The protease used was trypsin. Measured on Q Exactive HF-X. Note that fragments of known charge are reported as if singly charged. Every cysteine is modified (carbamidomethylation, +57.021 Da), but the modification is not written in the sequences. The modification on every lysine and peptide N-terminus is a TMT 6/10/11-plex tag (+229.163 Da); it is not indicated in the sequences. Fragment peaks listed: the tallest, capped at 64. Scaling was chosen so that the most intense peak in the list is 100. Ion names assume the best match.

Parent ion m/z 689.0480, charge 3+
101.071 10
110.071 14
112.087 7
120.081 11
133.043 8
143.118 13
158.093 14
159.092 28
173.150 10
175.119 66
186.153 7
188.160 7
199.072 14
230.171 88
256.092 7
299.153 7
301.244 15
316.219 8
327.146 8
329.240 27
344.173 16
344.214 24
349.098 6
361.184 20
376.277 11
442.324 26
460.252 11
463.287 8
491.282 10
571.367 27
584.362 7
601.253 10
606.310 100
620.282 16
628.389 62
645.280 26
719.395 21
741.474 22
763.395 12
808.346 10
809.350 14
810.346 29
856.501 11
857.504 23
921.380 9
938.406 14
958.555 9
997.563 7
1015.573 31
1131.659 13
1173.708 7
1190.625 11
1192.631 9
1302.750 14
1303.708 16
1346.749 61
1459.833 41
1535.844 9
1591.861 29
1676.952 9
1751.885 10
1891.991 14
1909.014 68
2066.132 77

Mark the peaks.
112.087: imm R-NH3 | 120.081: imm F | 158.093: y1-NH3 | 159.092: imm W | 175.119: y1 | 230.171: cleaved tag | 316.219: a1 | 344.173: y2-NH3 | 344.214: b1 | 463.287: a2 | 491.282: b2 | 584.362: int. PKE | 606.310: b3 | 719.395: b4 | 763.395: y6 | 1173.708: b6 | 1302.750: b7 | 1346.749: y9 | 1459.833: y10 | 1591.861: b10

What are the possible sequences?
{"NFDIPKEMTGIWR": "99%"}

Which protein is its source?
Chloride intracellular channel protein 4 (CLIC4, Q9Y696), residues 207 to 219.

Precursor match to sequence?
The computed m/z is 689.0483; the error is therefore -0.5 ppm.

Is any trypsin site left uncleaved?
Missed sites: 1, after K6.